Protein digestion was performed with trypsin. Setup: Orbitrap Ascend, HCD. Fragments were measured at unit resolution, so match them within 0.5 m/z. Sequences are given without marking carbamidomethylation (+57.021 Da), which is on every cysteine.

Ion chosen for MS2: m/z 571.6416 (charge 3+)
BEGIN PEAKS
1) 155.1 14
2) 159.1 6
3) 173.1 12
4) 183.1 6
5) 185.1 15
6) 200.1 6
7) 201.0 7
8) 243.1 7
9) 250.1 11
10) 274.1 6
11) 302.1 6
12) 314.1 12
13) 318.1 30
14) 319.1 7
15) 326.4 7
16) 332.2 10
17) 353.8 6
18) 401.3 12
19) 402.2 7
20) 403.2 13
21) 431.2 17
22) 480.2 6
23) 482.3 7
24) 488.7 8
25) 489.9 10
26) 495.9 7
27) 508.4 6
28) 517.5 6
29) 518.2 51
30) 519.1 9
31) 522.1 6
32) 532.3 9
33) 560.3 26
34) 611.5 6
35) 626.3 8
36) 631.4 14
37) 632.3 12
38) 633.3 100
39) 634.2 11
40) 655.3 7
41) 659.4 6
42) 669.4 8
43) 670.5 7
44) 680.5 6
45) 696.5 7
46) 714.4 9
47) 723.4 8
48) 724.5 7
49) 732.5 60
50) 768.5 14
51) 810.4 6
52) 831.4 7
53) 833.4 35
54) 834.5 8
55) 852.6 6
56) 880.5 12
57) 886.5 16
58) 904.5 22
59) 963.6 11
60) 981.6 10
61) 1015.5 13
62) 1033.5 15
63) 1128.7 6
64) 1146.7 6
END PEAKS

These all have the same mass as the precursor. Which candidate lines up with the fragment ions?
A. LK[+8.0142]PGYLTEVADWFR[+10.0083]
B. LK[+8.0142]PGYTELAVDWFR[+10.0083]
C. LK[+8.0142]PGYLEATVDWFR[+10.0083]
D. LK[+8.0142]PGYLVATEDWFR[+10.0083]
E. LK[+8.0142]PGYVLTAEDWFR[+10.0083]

C, LK[+8.0142]PGYLEATVDWFR[+10.0083].

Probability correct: 99%
Peaks accounted for:
159.1  imm. W
185.1  y1
250.1  b2
314.1  y2-H2O
332.2  y2
482.3  b9-H2O²⁺
508.4  y8-H2O²⁺
517.5  y8²⁺
518.2  y3
519.1  y3+i
633.3  y4
634.2  y4+i
655.3  y10²⁺
680.5  b6
714.4  y5-H2O
723.4  y12-H2O²⁺
732.5  y5 or y12²⁺
833.4  y6
834.5  y6+i
880.5  b8
886.5  y7-H2O
904.5  y7
963.6  b9-H2O
981.6  b9
1015.5  y8-H2O
1033.5  y8
1146.7  y9